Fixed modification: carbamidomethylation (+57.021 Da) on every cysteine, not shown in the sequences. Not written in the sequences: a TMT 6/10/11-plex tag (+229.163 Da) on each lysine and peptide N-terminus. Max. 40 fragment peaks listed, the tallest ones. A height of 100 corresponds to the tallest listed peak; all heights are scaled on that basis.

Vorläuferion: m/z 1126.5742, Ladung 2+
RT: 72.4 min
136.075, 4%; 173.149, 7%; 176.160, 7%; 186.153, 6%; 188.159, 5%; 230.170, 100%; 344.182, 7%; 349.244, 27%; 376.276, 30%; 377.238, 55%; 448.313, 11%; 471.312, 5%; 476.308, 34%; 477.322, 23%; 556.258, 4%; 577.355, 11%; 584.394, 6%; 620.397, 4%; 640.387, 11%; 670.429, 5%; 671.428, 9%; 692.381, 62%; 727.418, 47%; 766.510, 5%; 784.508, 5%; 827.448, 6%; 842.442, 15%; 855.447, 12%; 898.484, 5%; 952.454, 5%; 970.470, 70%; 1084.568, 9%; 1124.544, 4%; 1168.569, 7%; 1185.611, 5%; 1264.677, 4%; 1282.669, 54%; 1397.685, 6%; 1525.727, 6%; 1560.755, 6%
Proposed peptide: FVTDYDPTIEDSYTK
Probability: 99%
Lower-ranked matches: none close
Monoisotopic mass: 2251.1302 Da
Mass error: +1.6 ppm
Matched intensity: 90%
Backbone bonds with an ion: 13 of 14
Protein's organism: Homo sapiens
Specificity: one end was not made by the enzyme
Annotation:
136.075, 4% [Y immonium]; 173.149, 7% [unknown]; 176.160, 7% [unknown]; 186.153, 6% [unknown]; 188.159, 5% [unknown]; 230.170, 100% [intact tag]; 344.182, 7% [TIE internal]; 349.244, 27% [a(1)]; 376.276, 30% [y(1)]; 377.238, 55% [b(1)]; 448.313, 11% [a(2)]; 471.312, 5% [unknown]; 476.308, 34% [b(2)]; 477.322, 23% [y(2)]; 556.258, 4% [PTIED internal]; 577.355, 11% [b(3)]; 584.394, 6% [unknown]; 620.397, 4% [unknown]; 640.387, 11% [y(3)]; 670.429, 5% [unknown]; 671.428, 9% [unknown]; 692.381, 62% [b(4)]; 727.418, 47% [y(4)]; 766.510, 5% [unknown]; 784.508, 5% [unknown]; 827.448, 6% [a(5)]; 842.442, 15% [y(5)]; 855.447, 12% [b(5)]; 898.484, 5% [unknown]; 952.454, 5% [b(6)-H2O]; 970.470, 70% [b(6)]; 1084.568, 9% [y(7)]; 1124.544, 4% [unknown]; 1168.569, 7% [b(8)]; 1185.611, 5% [y(8)]; 1264.677, 4% [y(9)-H2O]; 1282.669, 54% [y(9)]; 1397.685, 6% [y(10)]; 1525.727, 6% [b(11)]; 1560.755, 6% [y(11)]

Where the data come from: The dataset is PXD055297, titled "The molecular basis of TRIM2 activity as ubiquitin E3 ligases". The study's record names Homo sapiens and Mus musculus. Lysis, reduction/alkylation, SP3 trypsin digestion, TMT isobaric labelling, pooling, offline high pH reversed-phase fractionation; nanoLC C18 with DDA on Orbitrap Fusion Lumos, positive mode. Recorded for this sample: method: TMT isobaric labelling, high pH reversed-phase fractionation, nanoLC-MS/MS DDA; fraction: fraction 11. The proteins underwent trypsin digestion. Peptides were fragmented with HCD.